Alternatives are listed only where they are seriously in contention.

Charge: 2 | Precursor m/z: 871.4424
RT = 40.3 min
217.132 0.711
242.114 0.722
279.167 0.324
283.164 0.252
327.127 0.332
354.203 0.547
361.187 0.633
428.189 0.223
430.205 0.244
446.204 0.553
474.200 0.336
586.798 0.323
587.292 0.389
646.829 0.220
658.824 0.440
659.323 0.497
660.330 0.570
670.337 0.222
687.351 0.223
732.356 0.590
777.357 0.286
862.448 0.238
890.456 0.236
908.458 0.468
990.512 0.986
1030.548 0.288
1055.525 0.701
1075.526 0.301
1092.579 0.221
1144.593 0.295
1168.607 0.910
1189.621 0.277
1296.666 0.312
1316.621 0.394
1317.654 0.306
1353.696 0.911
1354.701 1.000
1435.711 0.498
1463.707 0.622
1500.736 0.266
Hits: {"SGPFGQLFRPDNFIF": "99%"}
Formula: C84H116N20O21; Theoretical neutral mass: 1740.8624 Da; Share of listed intensity explained: 67%; Bond coverage: 9 of 14; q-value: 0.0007; From protein: Tubulin beta-6 chain (Tubb6, Q922F4); Residues: 78-92; Measured neutral mass: 1740.870 Da
Fragment annotation: y11 iso1 at 1354.701, b9 at 990.512, y11 at 1353.696, y9 at 1168.607, b3 at 242.114, y8 at 1055.525, b13 at 1463.707, b13++ at 732.356, b5 at 446.204, a13 at 1435.711, b12++ iso1 at 659.323, y7 at 908.458, b12++ at 658.824, b12 at 1316.621, int(PDNF) at 474.200, int(PDN) at 327.127, y2 at 279.167, y10 at 1296.666, y12 at 1500.736, int(PFGQ) at 430.205, parent-H2O++ at 862.448, y7-H2O at 890.456, b7 at 687.351, b5-H2O at 428.189

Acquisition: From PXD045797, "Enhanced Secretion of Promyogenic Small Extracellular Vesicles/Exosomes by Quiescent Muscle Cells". Sampled organism(s): Mus musculus. Conditions of this sample: strain: C2C12A2 myoblast subclone; material: small extracellular vesicles (exosomes) from culture supernatant; extract: ultracentrifugation exosome pellet, SDS-PAGE in-gel trypsin digest. Proteins were proteolysed with trypsin. The mass spectrometer used was Orbitrap Exploris 240, with HCD as the fragmentation method.